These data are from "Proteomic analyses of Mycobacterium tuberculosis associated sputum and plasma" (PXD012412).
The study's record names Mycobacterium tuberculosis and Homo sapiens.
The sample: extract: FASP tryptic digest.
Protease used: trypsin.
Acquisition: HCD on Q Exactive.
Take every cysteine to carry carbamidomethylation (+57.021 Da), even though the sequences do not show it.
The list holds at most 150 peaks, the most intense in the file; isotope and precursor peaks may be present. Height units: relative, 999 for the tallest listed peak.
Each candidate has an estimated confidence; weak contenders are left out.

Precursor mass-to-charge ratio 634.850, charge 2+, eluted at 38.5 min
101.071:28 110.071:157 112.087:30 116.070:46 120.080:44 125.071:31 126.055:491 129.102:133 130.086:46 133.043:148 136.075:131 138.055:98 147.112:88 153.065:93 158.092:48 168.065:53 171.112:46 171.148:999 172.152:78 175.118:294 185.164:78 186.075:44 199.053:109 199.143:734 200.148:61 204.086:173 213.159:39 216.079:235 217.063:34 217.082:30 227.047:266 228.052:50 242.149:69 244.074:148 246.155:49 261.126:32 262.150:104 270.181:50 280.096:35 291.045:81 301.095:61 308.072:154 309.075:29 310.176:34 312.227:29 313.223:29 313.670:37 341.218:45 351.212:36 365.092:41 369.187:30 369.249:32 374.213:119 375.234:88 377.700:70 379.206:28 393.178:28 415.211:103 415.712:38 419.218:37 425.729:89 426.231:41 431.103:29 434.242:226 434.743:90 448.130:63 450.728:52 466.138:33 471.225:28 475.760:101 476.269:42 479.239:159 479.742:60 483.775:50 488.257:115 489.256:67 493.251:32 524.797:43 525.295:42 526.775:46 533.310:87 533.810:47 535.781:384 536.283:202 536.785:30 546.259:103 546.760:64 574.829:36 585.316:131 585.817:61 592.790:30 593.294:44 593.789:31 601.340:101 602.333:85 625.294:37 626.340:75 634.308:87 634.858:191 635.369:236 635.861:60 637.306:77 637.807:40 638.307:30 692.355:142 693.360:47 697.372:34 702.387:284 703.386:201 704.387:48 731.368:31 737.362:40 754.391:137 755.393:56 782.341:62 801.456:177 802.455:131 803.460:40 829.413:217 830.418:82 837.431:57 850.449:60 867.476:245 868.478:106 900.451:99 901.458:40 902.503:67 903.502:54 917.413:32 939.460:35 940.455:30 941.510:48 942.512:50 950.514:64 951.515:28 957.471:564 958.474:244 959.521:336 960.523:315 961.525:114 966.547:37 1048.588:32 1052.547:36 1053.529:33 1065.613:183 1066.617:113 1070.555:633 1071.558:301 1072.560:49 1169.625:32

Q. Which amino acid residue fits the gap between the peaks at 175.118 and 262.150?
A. The spacing comes out at 87.032. That corresponds to serine (S), residue mass 87.032.

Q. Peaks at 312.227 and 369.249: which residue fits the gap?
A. The residue matching the gap of 57.022 is glycine (G), residue mass 57.021.

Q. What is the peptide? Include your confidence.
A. VVLGAHN(hexnac)LSR
ID confidence: good

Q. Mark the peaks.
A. immonium H 110.071, immonium R-17 112.087, y1-17 158.092, int(LG) 171.112, a2 171.148, a2 13C 172.152, y1 175.118, int(VL-28) 185.164, b2 199.143, b2 13C 200.148, int(VL) 213.159, int(LGA) 242.149, y2 262.150, int(VLG) 270.181, b3 312.227, int(VLGA) 341.218, b4 369.249, y3 375.234, int(LGAH) 379.206, y5^2+ 415.211, y5^2+ 13C 415.712, y6^2+ 450.728, y7^2+ 479.239, y7^2+ 13C 479.742, y8-18^2+ 526.775, y8^2+ 535.781, y8^2+ 13C 536.283, y8^2+ 13C2 536.785, y9^2+ 585.316, y9^2+ 13C 585.817, p-17^2+ 626.340, y4 692.355, y4 13C 693.360, y5 829.413, y5 13C 830.418, y6 900.451, y6 13C 901.458, y7-18 939.460, y7 957.471, y7 13C 958.474, y8-18 1052.547, y8-17 1053.529, y8 1070.555, y8 13C 1071.558, y8 13C2 1072.560, y9 1169.625

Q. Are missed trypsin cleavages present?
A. Zero missed sites.

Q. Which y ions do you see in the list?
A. y1, y2, y3, y4, y5, y6, y7, y8 and y9.

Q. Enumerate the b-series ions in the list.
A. b2, b3 and b4.